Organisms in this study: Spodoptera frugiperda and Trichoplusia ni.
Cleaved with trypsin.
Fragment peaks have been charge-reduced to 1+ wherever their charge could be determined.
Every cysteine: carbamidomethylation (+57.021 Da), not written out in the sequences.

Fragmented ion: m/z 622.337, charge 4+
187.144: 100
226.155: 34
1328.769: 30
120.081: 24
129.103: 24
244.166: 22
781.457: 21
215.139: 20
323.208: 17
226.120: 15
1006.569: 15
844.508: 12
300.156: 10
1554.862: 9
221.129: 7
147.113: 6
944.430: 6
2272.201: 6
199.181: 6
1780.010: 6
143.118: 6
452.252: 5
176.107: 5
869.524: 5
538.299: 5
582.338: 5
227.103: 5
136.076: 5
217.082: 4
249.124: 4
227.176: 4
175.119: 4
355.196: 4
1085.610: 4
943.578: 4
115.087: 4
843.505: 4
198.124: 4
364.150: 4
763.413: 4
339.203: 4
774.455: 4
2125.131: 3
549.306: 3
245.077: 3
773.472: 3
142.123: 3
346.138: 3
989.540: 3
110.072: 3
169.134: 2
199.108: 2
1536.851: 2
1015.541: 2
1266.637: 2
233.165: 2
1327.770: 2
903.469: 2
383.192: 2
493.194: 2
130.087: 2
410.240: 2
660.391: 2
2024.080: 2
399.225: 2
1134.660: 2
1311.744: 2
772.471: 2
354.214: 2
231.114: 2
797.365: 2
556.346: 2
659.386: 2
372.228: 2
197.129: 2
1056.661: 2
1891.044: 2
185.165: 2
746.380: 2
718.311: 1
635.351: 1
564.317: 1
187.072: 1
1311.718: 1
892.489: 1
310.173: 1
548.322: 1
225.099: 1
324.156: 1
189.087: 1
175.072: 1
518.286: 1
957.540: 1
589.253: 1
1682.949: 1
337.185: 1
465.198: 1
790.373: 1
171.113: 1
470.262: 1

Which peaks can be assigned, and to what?
ion	m/z
y(1) +K	147.113
y(2) +P	244.166
y(3) +Q	372.228
y(5) +LA	556.346
y(7) +PQ	781.457
y(9) +PQ	1006.569
y(10) +K	1134.660
y(12) +PP	1328.769
y(14) +PE	1554.862
y(15) +K	1682.949
y(16) +P	1780.010
y(18) +DE	2024.080
y(19) +T	2125.131
y(20) +F	2272.201
b(2) +TL	215.139
y(1)-H2O	129.103
y(1)-NH3	130.087
y(2)-H2O	226.155
y(3)-H2O	354.214
y(3)-NH3	355.196
y(8)-NH3	892.489
y(9)-NH3	989.540
y(12)-NH3	1311.744
y(14)-H2O	1536.851
y(17)-H2O	1891.044
b(2)-H2O	197.129
a(2)	187.144
internal TD-CO	189.087
internal PQ-CO	198.124
internal EP-CO	199.108
internal TD	217.082
internal FT-CO	221.129
internal PQ	226.120
internal EP	227.103
internal FT-H2O	231.114
internal DE	245.077
internal FT	249.124
internal PKP	323.208
internal PEP	324.156
internal PQL	339.203
internal FTD-H2O	346.138
internal FTD	364.150
internal PQLA	410.240
internal EPKP	452.252
internal FTDE	493.194
internal PQLAQ	538.299
internal PPKPQ	548.322
internal PKPEP	549.306
internal PQPQL	564.317
internal PQPQLA	635.351
imm. F	120.081

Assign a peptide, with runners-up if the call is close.
TLFTDEPKPEPPKPQPQLAQPK - firm, 99%

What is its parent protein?
Nuclear pore complex protein Nup214 (LOC118264359, A0A9R0E7Z1, Spodoptera frugiperda), residues 891 to 912; number of other genes with the same peptide: 1.

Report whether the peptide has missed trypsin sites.
None were missed.

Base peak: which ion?
The ion a(2) accounts for m/z 187.144: the first 2 residues (TL), charge 1+, minus CO.

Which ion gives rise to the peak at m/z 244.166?
m/z: 244.166 | Ion: y(2) | Description: the last 2 residues (PK), charge 1+